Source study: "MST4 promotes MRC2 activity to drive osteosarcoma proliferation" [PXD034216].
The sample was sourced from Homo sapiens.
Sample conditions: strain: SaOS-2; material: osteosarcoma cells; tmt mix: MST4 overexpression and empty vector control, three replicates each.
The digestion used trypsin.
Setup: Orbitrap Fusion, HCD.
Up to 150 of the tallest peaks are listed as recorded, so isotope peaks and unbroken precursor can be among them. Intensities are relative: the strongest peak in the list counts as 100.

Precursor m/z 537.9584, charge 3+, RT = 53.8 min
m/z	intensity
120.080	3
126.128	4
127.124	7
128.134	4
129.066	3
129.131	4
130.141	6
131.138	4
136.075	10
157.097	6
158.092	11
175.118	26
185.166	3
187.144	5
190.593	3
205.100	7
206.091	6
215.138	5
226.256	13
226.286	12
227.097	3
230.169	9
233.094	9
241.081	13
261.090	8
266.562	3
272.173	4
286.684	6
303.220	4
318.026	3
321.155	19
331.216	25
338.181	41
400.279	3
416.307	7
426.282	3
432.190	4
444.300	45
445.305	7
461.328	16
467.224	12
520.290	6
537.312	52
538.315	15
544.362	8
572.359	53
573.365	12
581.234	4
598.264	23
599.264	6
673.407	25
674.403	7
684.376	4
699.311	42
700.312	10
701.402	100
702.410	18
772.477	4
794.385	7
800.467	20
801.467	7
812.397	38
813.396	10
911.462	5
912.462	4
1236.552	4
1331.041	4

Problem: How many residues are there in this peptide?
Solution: 11 residues in total.

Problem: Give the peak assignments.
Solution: 126.13 -> reporter | 127.12 -> reporter | 128.13 -> reporter | 129.13 -> reporter | 130.14 -> reporter | 131.14 -> reporter | 136.08 -> Y immonium | 158.09 -> y1-NH3 | 175.12 -> y1 | 187.14 -> internal-LT-CO | 205.10 -> internal-TM-CO | 215.14 -> internal-LT | 230.17 -> whole tag | 233.09 -> internal-TM | 261.09 -> internal-ME | 303.22 -> a1 | 321.16 -> y2-NH3 | 331.22 -> b1 | 338.18 -> y2 | 416.31 -> a2 | 444.30 -> b2 | 445.31 -> b2 iso1 | 467.22 -> y3 | 544.36 -> a3 | 572.36 -> b3 | 573.37 -> b3 iso1 | 581.23 -> y4-NH3 | 598.26 -> y4 | 599.26 -> y4 iso1 | 673.41 -> a4 | 684.38 -> b4-NH3 | 699.31 -> y5 | 700.31 -> y5 iso1 | 701.40 -> b4 | 702.41 -> b4 iso1 | 772.48 -> a5 | 794.39 -> y6-H2O | 800.47 -> b5 | 801.47 -> b5 iso1 | 812.40 -> y6 | 813.40 -> y6 iso1 | 911.46 -> y7 | 912.46 -> y7 iso1

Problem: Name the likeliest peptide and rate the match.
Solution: [TMT6plex]-TLQEVLTMEYR
Certainty: almost certain, 99%
Not ruled out: nothing close

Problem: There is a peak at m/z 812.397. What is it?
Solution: The peak at m/z 812.397 belongs to y6, i.e. the last 6 residues (LTMEYR), charge 1+.

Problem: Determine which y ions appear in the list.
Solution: y1, y2, y3, y4, y5, y6 and y7.

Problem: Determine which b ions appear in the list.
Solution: b1, b2, b3, b4 and b5.